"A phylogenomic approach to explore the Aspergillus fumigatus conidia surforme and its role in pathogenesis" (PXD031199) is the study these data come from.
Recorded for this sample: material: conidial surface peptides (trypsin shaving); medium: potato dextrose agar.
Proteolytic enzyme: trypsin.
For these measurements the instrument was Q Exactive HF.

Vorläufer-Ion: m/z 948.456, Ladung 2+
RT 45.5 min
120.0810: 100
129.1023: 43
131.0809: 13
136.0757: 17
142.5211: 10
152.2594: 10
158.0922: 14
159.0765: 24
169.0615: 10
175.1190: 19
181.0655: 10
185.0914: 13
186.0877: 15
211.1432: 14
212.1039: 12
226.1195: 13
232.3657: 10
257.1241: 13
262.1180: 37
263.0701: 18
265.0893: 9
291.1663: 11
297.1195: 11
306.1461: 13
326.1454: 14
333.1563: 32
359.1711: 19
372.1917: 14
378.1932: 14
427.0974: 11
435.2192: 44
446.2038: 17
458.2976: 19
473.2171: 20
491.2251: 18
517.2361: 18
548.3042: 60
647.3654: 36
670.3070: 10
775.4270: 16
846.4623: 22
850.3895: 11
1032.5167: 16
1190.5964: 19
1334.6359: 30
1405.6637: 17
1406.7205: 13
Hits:
1) SAFNAAGSSADAAQVLGSGSK	99%
Formula: C78H126N24O31
Theoretical neutral mass: 1894.9021 Da
Order taken from the database: S1-A2, N4-A5, G7-S8, S9-A10, D11-A12, G19-K21
Assigned peaks: Imm-F = 120.0810; y1-H2O = 129.1023; a2 = 131.0809; int. NA-CO = 158.0922; b2 = 159.0765; int. NA = 186.0877; int. NAA = 257.1241; int. FN = 262.1180; y3 = 291.1663; b3 = 306.1461; int. AFN = 333.1563; y4 = 378.1932; y5 = 435.2192; b5-H2O = 473.2171; b5 = 491.2251; y6 = 548.3042; y7 = 647.3654; y8 = 775.4270; y9 = 846.4623; y11 = 1032.5167; y13 = 1190.5964; y15 = 1334.6359; y16 = 1405.6637